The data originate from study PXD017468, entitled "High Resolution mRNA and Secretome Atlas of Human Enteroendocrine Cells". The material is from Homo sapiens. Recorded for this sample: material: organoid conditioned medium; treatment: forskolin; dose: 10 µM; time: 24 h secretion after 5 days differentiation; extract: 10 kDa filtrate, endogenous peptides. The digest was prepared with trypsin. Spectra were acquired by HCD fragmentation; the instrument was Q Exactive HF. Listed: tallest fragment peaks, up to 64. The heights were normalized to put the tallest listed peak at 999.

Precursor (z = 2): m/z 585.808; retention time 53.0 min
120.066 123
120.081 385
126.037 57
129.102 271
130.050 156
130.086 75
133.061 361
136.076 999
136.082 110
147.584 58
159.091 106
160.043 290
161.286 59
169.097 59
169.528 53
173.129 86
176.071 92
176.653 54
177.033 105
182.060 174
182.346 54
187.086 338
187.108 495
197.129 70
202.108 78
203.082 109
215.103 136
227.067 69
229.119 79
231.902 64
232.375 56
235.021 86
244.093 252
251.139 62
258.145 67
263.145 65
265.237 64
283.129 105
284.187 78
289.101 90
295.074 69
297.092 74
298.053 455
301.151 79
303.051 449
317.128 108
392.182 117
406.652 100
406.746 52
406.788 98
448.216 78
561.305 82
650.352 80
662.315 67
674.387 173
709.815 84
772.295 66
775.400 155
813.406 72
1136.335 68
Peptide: DVFGKDLIYT [65%]
Peak identities: 136.076 is Y immonium, 187.108 is a2, 120.081 is F immonium, 775.400 is b7, 215.103 is b2, 120.066 is y1, 283.129 is y2, 301.151 is internal GKD, 448.216 is internal FGKD, 662.315 is b6